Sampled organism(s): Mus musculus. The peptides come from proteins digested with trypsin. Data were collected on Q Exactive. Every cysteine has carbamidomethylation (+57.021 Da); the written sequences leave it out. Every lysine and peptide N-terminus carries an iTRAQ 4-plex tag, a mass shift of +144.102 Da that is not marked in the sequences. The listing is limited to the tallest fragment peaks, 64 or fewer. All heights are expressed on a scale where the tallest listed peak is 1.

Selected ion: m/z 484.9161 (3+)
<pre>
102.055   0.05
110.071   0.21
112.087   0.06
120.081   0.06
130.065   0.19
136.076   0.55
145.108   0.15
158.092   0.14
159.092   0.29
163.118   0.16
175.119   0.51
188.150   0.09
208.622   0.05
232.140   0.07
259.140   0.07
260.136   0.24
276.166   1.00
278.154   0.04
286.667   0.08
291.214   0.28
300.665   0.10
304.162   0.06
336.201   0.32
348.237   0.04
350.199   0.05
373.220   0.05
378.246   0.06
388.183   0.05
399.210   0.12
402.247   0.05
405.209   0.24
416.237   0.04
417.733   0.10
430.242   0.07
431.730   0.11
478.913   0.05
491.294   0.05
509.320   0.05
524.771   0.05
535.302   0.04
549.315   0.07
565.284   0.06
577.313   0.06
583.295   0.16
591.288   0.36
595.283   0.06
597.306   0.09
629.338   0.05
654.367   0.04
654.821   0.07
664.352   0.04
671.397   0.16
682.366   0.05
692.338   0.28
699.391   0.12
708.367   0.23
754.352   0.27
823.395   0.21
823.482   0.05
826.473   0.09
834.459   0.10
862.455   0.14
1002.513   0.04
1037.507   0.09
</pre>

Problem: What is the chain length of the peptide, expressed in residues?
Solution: 10 residues.

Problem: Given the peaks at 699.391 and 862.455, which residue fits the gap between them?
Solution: Difference 163.064, in line with tyrosine (Y) (residue mass 163.063).

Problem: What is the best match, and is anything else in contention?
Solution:
- DRPSVYWTER [0.99]

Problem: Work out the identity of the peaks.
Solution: 102.055 (imm. E); 112.087 (imm. R-NH3); 136.076 (imm. Y); 145.108 (intact tag); 158.092 (y1-NH3+); 159.092 (imm. W); 175.119 (y1+); 208.622 (b2++); 232.140 (a1+); 260.136 (b1+); 300.665 (b4++); 304.162 (y2+); 350.199 (b5++); 388.183 (y3-NH3+); 399.210 (b2-NH3+); 405.209 (y3+); 416.237 (b2+); 431.730 (b6++); 478.913 (precursor-H2O+++); 524.771 (b7++); 583.295 (b4-NH3+); 591.288 (y4+); 597.306 (y9++); 671.397 (a5+); 682.366 (b5-NH3+); 699.391 (b5+); 754.352 (y5+); 834.459 (a6+); 862.455 (b6+); 1037.507 (y8+)

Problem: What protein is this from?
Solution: Isoform 2 of Sperm microtubule associated protein 2 (Spmap2, Q9JMB1-2), residues 135 to 144.

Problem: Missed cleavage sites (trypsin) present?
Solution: No, none.